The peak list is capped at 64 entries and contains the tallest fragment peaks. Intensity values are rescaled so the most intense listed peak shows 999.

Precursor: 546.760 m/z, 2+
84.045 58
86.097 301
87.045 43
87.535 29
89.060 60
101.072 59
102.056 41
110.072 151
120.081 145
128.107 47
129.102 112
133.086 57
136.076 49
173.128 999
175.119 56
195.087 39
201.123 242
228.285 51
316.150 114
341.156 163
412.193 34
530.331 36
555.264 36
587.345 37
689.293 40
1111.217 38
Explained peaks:
341.16: y_4
412.19: y_5 +A
201.12: b_2 +TV
316.15: b_3 +D
173.13: a_2
195.09: int(HG)
110.07: imm. H
120.08: imm. F
Top hit: TVDFFAAHGAG
Chance of being right: 90%
Mods: none
Molecular formula: C50H69N13O15
Calculated monoisotopic mass: 1091.5036 Da
Share of listed intensity explained: 62%
Cleavages seen: 4 of 10
Species: Caulobacter vibrioides
Measured neutral mass: 1091.505 Da

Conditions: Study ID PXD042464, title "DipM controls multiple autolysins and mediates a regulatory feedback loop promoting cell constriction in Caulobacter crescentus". Organism(s): Caulobacter vibrioides. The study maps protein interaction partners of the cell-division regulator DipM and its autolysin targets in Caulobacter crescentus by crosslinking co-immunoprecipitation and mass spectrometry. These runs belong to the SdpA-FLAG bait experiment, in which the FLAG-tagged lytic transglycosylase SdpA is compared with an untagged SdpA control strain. Recorded for this sample: strain: NA1000 derivative; material: cells; extract: anti-FLAG co-immunoprecipitation after formaldehyde crosslinking. Proteins were cut into peptides with trypsin. The measurements used Q Exactive Plus as the mass spectrometer and HCD for fragmentation.